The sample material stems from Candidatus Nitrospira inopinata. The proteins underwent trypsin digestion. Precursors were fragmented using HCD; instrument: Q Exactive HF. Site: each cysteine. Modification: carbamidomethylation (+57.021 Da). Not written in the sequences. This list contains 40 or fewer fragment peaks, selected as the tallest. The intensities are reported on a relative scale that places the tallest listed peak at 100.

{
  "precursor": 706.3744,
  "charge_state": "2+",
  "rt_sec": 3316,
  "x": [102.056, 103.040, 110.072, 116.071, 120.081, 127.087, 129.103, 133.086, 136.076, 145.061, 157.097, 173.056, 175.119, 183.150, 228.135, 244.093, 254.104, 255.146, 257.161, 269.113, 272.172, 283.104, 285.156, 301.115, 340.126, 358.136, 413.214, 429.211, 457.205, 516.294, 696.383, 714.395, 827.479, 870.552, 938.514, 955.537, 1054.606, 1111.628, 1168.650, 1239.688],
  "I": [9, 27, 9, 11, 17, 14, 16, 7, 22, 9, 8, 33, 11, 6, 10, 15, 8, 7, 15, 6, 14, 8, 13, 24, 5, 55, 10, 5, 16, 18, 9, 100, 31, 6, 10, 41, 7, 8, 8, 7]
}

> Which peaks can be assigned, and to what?
m/z 175.119: y1 +R
m/z 272.172: y2 +P
m/z 516.294: y4 +PF
m/z 714.395: y6 +PT
m/z 827.479: y7 +L
m/z 955.537: y8 +Q
m/z 1054.606: y9 +V
m/z 1111.628: y10 +G
m/z 1168.650: y11 +G
m/z 1239.688: y12 +A
m/z 173.056: b1 +[+43.0058]-E
m/z 244.093: b2 +A
m/z 301.115: b3 +G
m/z 358.136: b4 +G
m/z 457.205: b5 +V
m/z 255.146: y2-NH3
m/z 696.383: y6-H2O
m/z 938.514: y8-NH3
m/z 283.104: b3-H2O
m/z 340.126: b4-H2O
m/z 145.061: a1
m/z 429.211: a5
m/z 129.103: internal-GV-CO
m/z 157.097: internal-GV
m/z 228.135: internal-VQ
m/z 285.156: internal-GVQ
m/z 102.056: immonium E
m/z 120.081: immonium F

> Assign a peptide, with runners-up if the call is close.
[+43.0058]-EAGGVQLPTPFPR, strong, 90%

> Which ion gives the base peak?
The ion at m/z 714.395 is y6, corresponding to the last 6 residues (PTPFPR), charge 1+.

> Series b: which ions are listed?
b1, b2, b3, b4 and b5.